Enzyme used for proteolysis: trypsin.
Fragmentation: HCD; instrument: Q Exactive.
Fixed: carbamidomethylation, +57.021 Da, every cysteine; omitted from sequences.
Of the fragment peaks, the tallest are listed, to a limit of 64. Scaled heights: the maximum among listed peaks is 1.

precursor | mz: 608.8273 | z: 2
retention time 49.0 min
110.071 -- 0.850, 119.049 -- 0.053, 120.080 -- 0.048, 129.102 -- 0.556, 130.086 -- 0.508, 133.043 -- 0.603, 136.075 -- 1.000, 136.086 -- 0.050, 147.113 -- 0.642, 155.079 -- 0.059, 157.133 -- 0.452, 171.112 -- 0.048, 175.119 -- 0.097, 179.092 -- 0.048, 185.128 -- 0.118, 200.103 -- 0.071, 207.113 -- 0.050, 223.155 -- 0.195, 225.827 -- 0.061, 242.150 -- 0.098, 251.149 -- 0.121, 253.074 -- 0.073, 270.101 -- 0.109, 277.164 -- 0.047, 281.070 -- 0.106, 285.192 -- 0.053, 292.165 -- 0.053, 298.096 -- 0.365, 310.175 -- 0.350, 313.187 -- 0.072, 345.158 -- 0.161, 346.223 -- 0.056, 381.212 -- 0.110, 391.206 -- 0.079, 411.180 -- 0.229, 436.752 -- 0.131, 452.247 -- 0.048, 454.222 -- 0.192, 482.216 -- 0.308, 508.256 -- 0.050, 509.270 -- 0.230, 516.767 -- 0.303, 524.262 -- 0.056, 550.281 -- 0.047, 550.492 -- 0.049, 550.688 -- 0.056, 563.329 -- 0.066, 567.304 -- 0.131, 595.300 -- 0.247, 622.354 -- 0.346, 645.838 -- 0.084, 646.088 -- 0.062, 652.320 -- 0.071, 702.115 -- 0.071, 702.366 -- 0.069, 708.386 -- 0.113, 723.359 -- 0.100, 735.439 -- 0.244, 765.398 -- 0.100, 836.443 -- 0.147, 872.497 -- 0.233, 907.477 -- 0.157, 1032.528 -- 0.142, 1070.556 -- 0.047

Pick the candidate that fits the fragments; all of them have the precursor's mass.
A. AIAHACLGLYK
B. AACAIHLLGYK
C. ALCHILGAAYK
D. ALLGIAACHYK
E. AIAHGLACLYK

C
A count of matched b and y ions gives 7 for A, 4 for B, 18 for C, 7 for D and 8 for E.

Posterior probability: 99%
Fragment assignments: imm(Y) = 136.075 | imm(H) = 110.071 | y1 = 147.113 | imm(C(cam)) = 133.043 | y1-H2O = 129.102 | y1-NH3 = 130.086 | a2 = 157.133 | CH internal = 298.096 | y2 = 310.175 | y6 = 622.354 | b4 = 482.216 | y9²⁺ = 516.767 | b5 = 595.300 | y7 = 735.439 | y8 = 872.497 | y5 = 509.270 | LCH internal = 411.180 | HI-CO internal = 223.155 | a4 = 454.222 | b3 = 345.158 | b9 = 907.477 | b8 = 836.443 | y9 = 1032.528 | y8²⁺ = 436.752 | a5 = 567.304 | HI internal = 251.149 | b2 = 185.128 | b6 = 708.386 | y3 = 381.212 | CH-CO internal = 270.101 | LGA internal = 242.150 | LGAA internal = 313.187 | GAA internal = 200.103 | LCHI internal = 524.262 | y2-H2O = 292.165 | y9-NH3²⁺ = 508.256 | y4 = 452.247 | LG internal = 171.112